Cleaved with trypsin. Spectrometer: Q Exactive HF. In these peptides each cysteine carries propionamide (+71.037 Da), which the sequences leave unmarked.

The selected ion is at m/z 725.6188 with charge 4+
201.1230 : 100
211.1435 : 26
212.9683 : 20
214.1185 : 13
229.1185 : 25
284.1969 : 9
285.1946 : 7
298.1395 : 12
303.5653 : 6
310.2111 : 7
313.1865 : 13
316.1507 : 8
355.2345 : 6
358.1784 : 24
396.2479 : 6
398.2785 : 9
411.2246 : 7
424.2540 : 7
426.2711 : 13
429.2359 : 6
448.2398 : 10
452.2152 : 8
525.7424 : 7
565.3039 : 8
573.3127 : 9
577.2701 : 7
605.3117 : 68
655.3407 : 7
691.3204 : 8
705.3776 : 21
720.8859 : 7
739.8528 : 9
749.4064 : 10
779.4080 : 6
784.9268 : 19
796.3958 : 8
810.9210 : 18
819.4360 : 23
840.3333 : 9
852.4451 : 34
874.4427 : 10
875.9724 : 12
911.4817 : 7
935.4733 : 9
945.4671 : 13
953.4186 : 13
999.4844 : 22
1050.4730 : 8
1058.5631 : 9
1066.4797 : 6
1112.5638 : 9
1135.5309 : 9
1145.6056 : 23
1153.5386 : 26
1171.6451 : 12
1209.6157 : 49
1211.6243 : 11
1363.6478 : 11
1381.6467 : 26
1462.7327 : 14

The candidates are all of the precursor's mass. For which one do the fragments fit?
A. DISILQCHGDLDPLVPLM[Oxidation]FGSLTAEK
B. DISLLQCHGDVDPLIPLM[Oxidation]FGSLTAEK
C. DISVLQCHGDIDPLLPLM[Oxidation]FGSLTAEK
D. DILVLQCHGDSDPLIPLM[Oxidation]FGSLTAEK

Answer: A
Match counts for b and y ions: 16 for A, 12 for B, 9 for C and 8 for D.

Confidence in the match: confident, 99%
Ion assignments:
a2: 201.1230
int PL: 211.1435
b2: 229.1185
b3-H2O: 298.1395
int PLV: 310.2111
b3: 316.1507
int ILQ: 355.2345
int PLM[Oxidation]: 358.1784
b4-H2O: 411.2246
b4: 429.2359
y4: 448.2398
y11-CH4SO^2+: 573.3127
b10^2+: 577.2701
y11^2+: 605.3117
b12^2+: 691.3204
y7: 705.3776
b13^2+: 739.8528
b14^2+: 796.3958
y8: 852.4451
y9: 999.4844
y10: 1112.5638
b10-H2O: 1135.5309
b10: 1153.5386
y11: 1209.6157
b12-H2O: 1363.6478
b12: 1381.6467